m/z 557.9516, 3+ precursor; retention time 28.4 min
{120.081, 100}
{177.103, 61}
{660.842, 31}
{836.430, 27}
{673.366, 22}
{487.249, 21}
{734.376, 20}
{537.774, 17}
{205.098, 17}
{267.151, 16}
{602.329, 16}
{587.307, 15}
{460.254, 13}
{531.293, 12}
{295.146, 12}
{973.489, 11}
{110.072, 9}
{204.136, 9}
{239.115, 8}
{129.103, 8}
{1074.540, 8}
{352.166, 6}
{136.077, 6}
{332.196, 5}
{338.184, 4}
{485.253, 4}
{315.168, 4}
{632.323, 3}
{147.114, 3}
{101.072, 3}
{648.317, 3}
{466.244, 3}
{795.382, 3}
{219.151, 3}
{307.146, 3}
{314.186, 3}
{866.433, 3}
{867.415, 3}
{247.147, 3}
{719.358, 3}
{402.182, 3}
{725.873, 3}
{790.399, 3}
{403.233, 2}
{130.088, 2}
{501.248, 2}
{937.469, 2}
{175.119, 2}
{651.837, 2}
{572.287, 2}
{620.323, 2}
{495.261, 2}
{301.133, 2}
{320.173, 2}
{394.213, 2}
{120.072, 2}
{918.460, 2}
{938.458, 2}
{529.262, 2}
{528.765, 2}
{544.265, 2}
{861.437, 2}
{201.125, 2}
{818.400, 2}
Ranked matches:
1. GFFFVTHYAAAGAQGK [99%]
Modifications: none
Calculated monoisotopic mass: 1670.8205 Da
Precursor error: +7.4 ppm
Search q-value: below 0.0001
Protein match: Branched-chain amino acid ABC transporter substrate-binding protein (C3Y92_15025, A0A4P6HST2)
Observed mass: 1670.833 Da
Order not shown by the fragments: G1-F2
Assignments: 101.072 = immonium Q, 110.072 = immonium H, 120.081 = immonium F, 129.103 = y(1)-H2O, 130.088 = y(1)-NH3, 136.077 = immonium Y, 147.114 = y(1), 177.103 = a(2), 201.125 = internal-VT, 204.136 = y(2), 205.098 = b(2), 219.151 = internal-FV-CO, 239.115 = internal-TH, 247.147 = internal-FV, 267.151 = internal-FF-CO, 295.146 = internal-FF, 301.133 = internal-HY, 314.186 = y(3)-H2O, 315.168 = y(3)-NH3, 320.173 = internal-VTH-H2O, 332.196 = y(3), 338.184 = internal-VTH, 352.166 = b(3), 394.213 = internal-FFV, 402.182 = internal-THY, 403.233 = y(4), 460.254 = y(5), 485.253 = internal-FVTH, 487.249 = y(10)(2+), 495.261 = internal-FFVT, 501.248 = internal-VTHY, 528.765 = y(11)-H2O(2+), 529.262 = y(11)-NH3(2+), 531.293 = y(6), 537.774 = y(11)(2+), 587.307 = y(12)(2+), 602.329 = y(7), 651.837 = y(13)-H2O(2+), 660.842 = y(13)(2+), 673.366 = y(8), 734.376 = y(14)(2+), 818.400 = b(7)-H2O, 836.430 = y(9), 973.489 = y(10), 1074.540 = y(11)

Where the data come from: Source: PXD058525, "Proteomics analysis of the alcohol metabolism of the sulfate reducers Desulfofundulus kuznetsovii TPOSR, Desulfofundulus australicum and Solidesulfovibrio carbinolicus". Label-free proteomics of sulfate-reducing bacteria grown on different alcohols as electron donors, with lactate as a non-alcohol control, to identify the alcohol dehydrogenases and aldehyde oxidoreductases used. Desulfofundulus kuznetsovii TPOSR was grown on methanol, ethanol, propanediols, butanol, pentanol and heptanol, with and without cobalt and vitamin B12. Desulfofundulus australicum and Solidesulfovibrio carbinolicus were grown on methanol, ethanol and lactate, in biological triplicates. Sample conditions: material: cells; genotype: wild type; treatment: electron donor: ethanol; dose: 20 mM; medium: sulfate basal medium with cobalt and vitamin B12; time: mid-exponential phase. Protease: trypsin. Instrument = Orbitrap Exploris 480; fragmentation = HCD.